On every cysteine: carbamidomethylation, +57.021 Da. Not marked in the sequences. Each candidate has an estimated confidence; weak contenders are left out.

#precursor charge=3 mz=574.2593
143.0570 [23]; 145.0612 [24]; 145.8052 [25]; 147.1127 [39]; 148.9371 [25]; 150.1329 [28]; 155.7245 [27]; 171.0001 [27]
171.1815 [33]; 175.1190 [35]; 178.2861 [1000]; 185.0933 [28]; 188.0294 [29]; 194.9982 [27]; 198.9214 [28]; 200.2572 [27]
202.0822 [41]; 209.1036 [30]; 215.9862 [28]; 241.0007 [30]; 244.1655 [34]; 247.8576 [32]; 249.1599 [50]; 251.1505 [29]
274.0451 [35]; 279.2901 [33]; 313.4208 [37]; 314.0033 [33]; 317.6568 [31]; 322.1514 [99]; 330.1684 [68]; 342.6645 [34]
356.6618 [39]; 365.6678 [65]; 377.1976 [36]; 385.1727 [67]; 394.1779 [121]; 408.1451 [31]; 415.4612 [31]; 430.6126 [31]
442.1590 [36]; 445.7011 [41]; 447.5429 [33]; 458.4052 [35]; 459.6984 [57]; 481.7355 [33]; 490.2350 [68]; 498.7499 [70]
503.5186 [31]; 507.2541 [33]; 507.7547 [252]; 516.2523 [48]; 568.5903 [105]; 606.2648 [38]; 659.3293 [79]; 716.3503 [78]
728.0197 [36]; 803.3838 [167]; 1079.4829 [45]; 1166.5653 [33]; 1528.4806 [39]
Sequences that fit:
1) YRDAHSGMSGPNAAMR	secure
Modified residues: none; Chemical formula: C69H109N25O23S2; Calculated mass: 1719.7570 Da; Intensity explained: 26%; Bond coverage: 8 of 15; Species: Escherichia coli; Residues the ladder does not order: Y1-H5, P11-A13, A14-M15
Marked peaks: y1 +R at 175.1190, y3 +AM at 377.1976, y6 +PNA at 659.3293, y6++ at 330.1684, y7 +G at 716.3503, y8 +S at 803.3838, b5++ at 322.1514, b6++ +S at 365.6678, b7++ +G at 394.1779, b8++ +M at 459.6984, b6-H2O++ at 356.6618, b7-H2O++ at 385.1727, p-NH3+++ at 568.5903

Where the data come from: Sample from Escherichia coli. Conditions of this sample: run type: fraction series; strain: K12; material: affinity pull-down eluate from cell lysate; genotype: SPA-tagged rpoB; treatment: anti-FLAG pull-down, bait RpoB; extract: sulfo-SDA crosslinked tryptic peptides, peptide size exclusion fraction; fraction: SEC fraction 11. Protease used: trypsin. The experiment used Orbitrap Fusion Lumos as its mass spectrometer.